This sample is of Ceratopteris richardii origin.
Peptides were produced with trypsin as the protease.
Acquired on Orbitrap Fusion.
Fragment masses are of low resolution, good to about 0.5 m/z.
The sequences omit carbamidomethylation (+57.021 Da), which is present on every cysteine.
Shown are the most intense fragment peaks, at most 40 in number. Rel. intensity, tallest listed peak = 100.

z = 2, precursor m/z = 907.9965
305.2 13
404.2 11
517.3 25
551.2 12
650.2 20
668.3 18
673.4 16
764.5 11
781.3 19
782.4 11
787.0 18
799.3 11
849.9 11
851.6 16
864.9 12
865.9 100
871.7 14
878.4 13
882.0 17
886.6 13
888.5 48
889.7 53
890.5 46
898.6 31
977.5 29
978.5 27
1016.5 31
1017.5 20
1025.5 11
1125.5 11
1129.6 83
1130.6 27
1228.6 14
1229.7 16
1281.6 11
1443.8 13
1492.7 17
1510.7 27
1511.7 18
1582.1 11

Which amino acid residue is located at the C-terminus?
K (lysine).

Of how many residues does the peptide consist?
Its length is 18 residues.

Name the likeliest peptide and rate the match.
EIEGGTVLQSQGVLVASK
Estimated probability: 99%

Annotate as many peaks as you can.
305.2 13 y3
404.2 11 y4
517.3 25 y5
551.2 12 unassigned
650.2 20 unassigned
668.3 18 b7-H2O
673.4 16 y7
764.5 11 unassigned
781.3 19 b8-H2O
782.4 11 b8-H2O isotope
787.0 18 y16++
799.3 11 b8
849.9 11 unassigned
851.6 16 unassigned
864.9 12 unassigned
865.9 100 unassigned
871.7 14 unassigned
878.4 13 unassigned
882.0 17 unassigned
886.6 13 unassigned
888.5 48 y9
889.7 53 unassigned
890.5 46 unassigned
898.6 31 precursor-H2O++
977.5 29 unassigned
978.5 27 unassigned
1016.5 31 y10
1017.5 20 y10 isotope
1025.5 11 unassigned
1125.5 11 b11-NH3
1129.6 83 y11
1130.6 27 y11 isotope
1228.6 14 y12
1229.7 16 unassigned
1281.6 11 b13-NH3
1443.8 13 y15
1492.7 17 b15-H2O
1510.7 27 b15
1511.7 18 b15 isotope
1582.1 11 unassigned

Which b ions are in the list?
b8 and b15.